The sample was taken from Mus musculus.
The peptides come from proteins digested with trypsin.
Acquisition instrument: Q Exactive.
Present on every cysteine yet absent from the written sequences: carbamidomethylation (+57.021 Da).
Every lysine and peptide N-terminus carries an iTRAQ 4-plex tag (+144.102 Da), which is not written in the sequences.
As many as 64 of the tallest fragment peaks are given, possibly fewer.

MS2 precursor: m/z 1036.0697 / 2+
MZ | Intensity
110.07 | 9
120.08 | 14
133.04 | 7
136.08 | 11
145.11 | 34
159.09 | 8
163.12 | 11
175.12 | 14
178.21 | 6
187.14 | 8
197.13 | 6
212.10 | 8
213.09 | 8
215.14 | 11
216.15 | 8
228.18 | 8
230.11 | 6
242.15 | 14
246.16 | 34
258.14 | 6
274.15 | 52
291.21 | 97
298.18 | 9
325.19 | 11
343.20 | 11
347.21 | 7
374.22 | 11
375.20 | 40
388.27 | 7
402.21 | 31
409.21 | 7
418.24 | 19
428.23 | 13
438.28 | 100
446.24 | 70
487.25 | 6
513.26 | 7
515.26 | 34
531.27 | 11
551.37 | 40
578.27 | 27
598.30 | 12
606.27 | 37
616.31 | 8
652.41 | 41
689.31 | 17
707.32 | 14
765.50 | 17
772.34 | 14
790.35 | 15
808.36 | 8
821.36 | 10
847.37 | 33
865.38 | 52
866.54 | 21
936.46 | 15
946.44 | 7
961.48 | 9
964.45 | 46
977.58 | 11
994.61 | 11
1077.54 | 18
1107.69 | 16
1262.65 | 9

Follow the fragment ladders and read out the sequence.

Neutral precursor mass: 2070.125 Da, from m/z 1036.0697 at charge 2+.

Start at 19.018 (water plus a proton) and follow the y series from the C-terminus:
y1 291.21: +272.19 = K(+144.10)
y2 438.28: +147.07 = F
y3 551.37: +113.09 = L/I
y4 652.41: +101.04 = T
y5 765.50: +113.09 = L/I
y6 866.54: +101.04 = T
y7 994.61: +128.07 = Q
y8 1107.69: +113.08 = L/I
Delta (MH+ - last y): 963.44 = a gap (residues unknown)

In the b series, reading runs from the N-terminus and begins at a proton (1.007):
b1 274.15: +273.14 = E with the terminal +144.10
b2 375.20: +101.05 = T
b3 446.24: +71.04 = A
b4 606.27: +160.03 = C(+57.02)
b5 707.32: +101.05 = T
b6 808.36: +101.04 = T
b7 865.38: +57.02 = G
b8 964.45: +99.07 = V
b9 1077.54: +113.09 = L/I

Result: ETACTTGVLQTLTLFK, 2070.127 Da (calculated). The masses do not tell L from I, so that choice is not read from the ladders.

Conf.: 99%
Labelled peaks: 120.08 -> imm(F) | 133.04 -> imm(C(cam)) | 145.11 -> whole tag | 187.14 -> internal-TL-28 | 197.13 -> internal-TL-18 | 212.10 -> internal-QT-18 | 215.14 -> internal-TL | 230.11 -> internal-QT | 242.15 -> internal-LQ | 246.16 -> a1 | 258.14 -> internal-TGV | 274.15 -> b1 | 291.21 -> y1 | 325.19 -> internal-LQT-18 | 343.20 -> internal-LQT | 347.21 -> a2 | 375.20 -> b2 | 418.24 -> a3 | 428.23 -> b3-18 | 438.28 -> y2 | 446.24 -> b3 | 551.37 -> y3 | 578.27 -> a4 | 606.27 -> b4 | 652.41 -> y4 | 689.31 -> b5-18 | 707.32 -> b5 | 765.50 -> y5 | 790.35 -> b6-18 | 808.36 -> b6 | 847.37 -> b7-18 | 865.38 -> b7 | 866.54 -> y6 | 936.46 -> a8 | 946.44 -> b8-18 | 964.45 -> b8 | 977.58 -> y7-17 | 994.61 -> y7 | 1077.54 -> b9 | 1107.69 -> y8